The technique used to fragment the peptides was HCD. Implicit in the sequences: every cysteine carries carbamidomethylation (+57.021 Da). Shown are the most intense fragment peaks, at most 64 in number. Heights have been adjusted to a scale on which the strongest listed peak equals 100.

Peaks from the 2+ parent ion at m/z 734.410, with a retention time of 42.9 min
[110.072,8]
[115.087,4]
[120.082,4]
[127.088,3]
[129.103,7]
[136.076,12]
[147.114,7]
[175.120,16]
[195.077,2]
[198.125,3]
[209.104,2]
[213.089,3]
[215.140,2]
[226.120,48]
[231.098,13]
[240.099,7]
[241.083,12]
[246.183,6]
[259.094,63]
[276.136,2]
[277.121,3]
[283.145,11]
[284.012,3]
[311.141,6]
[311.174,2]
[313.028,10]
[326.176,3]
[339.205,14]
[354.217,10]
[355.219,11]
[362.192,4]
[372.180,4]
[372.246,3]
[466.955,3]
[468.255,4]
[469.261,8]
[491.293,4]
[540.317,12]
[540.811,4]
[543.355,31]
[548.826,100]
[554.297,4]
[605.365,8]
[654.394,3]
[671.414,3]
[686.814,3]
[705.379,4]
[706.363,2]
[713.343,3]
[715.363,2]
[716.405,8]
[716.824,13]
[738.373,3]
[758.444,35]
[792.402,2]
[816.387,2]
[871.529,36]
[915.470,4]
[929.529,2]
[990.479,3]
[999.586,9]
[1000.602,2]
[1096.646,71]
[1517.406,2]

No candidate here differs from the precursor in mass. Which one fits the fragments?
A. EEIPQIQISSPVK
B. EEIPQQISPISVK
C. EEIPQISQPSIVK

C, peptide EEIPQISQPSIVK. b and y ions matched: 10 for A, 10 for B and 12 for C.

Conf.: 99%
Peaks accounted for:
* 548.83 = y10 2+
* 1096.65 = y10
* 259.09 = b2
* 226.12 = internal-PQ
* 871.53 = y8
* 758.44 = y7
* 543.36 = y5
* 339.21 = internal-IPQ
* 231.10 = a2
* 241.08 = b2-H2O
* 540.32 = y10-NH3 2+
* 999.59 = y9
* 605.37 = y11 2+
* 147.11 = y1
* 129.10 = y1-H2O
* 246.18 = y2
* 372.18 = b3
* 554.30 = internal-PQISQ
* 491.29 = y9-H2O 2+
* 198.13 = internal-PQ-CO
* 671.41 = y6
* 654.39 = y6-NH3